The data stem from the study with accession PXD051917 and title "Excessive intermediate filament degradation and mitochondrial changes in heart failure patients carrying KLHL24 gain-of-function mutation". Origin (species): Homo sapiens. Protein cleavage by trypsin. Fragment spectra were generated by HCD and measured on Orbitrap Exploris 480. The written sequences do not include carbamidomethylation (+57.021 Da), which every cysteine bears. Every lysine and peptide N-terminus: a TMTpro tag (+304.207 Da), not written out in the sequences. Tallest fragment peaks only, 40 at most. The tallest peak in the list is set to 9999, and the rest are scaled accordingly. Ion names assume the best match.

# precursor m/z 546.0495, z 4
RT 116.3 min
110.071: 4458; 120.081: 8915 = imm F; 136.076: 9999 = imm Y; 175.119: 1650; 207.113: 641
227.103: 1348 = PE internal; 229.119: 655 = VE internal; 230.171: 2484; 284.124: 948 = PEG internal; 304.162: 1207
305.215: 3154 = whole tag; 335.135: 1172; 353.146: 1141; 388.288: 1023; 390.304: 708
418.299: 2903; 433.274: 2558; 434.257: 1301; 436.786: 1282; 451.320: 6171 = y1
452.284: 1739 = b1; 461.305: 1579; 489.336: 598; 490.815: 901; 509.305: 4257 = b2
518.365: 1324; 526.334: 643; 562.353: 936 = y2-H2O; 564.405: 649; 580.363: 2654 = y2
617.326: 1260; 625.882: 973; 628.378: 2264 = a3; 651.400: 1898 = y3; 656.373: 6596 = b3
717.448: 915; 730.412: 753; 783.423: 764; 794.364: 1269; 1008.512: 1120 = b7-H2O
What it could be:
  FGFPEGSVELYAEK	90%
Modified residues: only the fixed ones; Explained intensity: 61%; Protein's organism: Homo sapiens; Precursor neutral mass: 2180.169 Da; Order taken from the database: P4-Y11